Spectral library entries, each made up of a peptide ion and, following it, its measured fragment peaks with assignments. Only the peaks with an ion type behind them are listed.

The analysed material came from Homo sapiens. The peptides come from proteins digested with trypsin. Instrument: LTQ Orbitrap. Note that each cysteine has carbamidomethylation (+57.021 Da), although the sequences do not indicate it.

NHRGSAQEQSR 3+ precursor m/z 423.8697
158.095:7 y1-NH3,
262.150:17 y2,
312.150:6 b6^2,
373.182:26 y3-NH3,
376.181:23 b7^2,
390.202:63 y3,
501.243:28 y4-H2O,
509.748:47 y9^2,
519.247:96 y4,
578.285:43 y10^2,
595.300:52 a6,
623.298:28 b6,
630.288:100 y5-NH3
Match confidence: 99%